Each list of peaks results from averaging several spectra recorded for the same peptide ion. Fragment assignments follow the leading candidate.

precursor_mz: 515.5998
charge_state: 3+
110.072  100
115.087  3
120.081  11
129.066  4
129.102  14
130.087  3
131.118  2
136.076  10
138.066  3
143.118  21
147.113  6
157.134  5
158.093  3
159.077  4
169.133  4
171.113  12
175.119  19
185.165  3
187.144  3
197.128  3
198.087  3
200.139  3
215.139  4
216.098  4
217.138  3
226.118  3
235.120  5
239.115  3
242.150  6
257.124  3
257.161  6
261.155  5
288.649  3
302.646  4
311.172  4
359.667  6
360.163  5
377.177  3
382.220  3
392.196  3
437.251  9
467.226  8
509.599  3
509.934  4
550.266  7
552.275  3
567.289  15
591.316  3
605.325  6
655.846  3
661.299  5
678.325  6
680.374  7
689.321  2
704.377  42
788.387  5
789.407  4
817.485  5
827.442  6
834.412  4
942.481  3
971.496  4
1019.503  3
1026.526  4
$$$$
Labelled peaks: 129.102 [y1-18], 130.087 [y1-17], 143.118 [a2], 147.113 [y1], 171.113 [b2], 242.150 [b3], 257.124 [AGQ internal], 261.155 [y2], 392.196 [y3], 437.251 [b6-18], 509.599 [precursor-18(3+)], 509.934 [precursor-18(3+) M+1], 550.266 [y5], 661.299 [y6-17], 678.325 [y6], 834.412 [y8], 1019.503 [y10]
Best match: AVAGGVAGQGVQSAMNK
P(correct): 0.99
Mods: none
Intensity explained: 24%
Bonds covered: 9 of 16
From protein: Outer membrane lipoprotein SlyB (slyB, P0A905)
Taxon: Escherichia coli
Stretches of unproven order: A1-V2, G4-A7, G8-Q9, G10-V11, S13-A14

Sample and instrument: The origin of the sample is Escherichia coli. The data were collected using HCD fragmentation.